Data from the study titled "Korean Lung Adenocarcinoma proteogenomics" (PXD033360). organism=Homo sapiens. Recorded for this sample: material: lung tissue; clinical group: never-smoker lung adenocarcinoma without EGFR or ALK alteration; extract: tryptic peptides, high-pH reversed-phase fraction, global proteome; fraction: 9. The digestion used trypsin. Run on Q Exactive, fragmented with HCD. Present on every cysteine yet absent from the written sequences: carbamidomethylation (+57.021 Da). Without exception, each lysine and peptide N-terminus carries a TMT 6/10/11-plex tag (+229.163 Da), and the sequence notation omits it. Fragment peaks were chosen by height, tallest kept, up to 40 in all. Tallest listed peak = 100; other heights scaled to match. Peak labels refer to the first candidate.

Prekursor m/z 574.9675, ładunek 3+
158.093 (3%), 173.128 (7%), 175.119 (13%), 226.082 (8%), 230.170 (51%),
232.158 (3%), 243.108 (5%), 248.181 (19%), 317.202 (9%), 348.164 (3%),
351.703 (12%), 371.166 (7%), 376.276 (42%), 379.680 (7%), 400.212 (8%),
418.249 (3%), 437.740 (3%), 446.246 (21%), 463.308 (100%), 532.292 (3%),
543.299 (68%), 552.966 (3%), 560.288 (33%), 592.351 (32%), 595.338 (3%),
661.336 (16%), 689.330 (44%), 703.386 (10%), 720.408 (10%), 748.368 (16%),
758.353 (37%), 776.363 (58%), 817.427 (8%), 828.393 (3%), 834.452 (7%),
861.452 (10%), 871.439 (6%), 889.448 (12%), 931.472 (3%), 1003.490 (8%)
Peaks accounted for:
  376.276 y1 +K
  463.308 y2 +S
  232.158 y2^2+
  592.351 y3 +E
  720.408 y4 +Q
  834.452 y5 +N
  317.202 b1 +S
  446.246 b2 +E
  560.288 b3 +N
  689.330 b4 +E
  776.363 b5 +S
  889.448 b6 +L
  1003.490 b7 +N
  703.386 y4-NH3
  351.703 y4-H2O^2+
  817.427 y5-NH3
  758.353 b5-H2O
  871.439 b6-H2O
  418.249 a2
  532.292 a3
  661.336 a4
  748.368 a5
  861.452 a6
  243.108 int. NQ
  230.170 tag ion
Proposed peptides:
  SENESLNQESK [near certain]
Error: -1.8 ppm | Matched intensity: 78% | Cleavages seen: 10 of 10 | Order not fixed by the main ion series: none